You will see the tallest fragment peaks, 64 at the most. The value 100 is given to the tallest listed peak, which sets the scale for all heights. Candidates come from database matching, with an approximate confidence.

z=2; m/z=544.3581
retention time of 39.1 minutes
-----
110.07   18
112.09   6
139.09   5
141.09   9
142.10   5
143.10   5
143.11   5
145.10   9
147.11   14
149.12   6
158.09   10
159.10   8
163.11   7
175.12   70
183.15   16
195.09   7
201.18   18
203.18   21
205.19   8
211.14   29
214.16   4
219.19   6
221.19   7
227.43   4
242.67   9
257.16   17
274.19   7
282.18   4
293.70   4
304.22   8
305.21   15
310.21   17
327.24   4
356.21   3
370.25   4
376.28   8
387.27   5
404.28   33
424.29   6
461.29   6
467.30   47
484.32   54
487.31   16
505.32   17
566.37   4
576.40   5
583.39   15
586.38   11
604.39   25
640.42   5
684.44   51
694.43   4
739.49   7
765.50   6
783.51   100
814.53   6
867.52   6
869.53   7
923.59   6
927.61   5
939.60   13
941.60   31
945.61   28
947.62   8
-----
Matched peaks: 175.12 [y(1)], 274.19 [y(2)], 387.27 [y(3)], 484.32 [y(4)], 242.67 [y(4)++], 583.39 [y(5)], 684.44 [y(6)], 505.32 [b(2)], 604.39 [b(3)], 814.53 [b(5)], 158.09 [y(1)-NH3], 257.16 [y(2)-NH3], 370.25 [y(3)-NH3], 467.30 [y(4)-NH3], 566.37 [y(5)-NH3], 487.31 [b(2)-H2O], 586.38 [b(3)-H2O], 376.28 [a(1)], 576.40 [a(3)], 183.15 [int PL-CO], 211.14 [int PL], 310.21 [int VPL], 112.09 [immonium R-NH3]
ID: [iTRAQ8plex]-VTVPLVR
Probability: 99%
Close rivals: none in contention
Mods: an iTRAQ 8-plex tag on the N-terminus
Chemical formula: C43[13C]7H90N13[15N]O12
Calculated mass: 1086.7068 Da
Mass error: -4.7 ppm
Matched intensity: 49%
Precursor neutral mass: 1086.702 Da
Order taken from the database: none

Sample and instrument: Sample species: Capra hircus. Experimental condition: strain: Anhui white goat; material: ovary; itraq mix: prepubertal and pubertal ovaries. Protease used: trypsin. The data come from Q Exactive HF.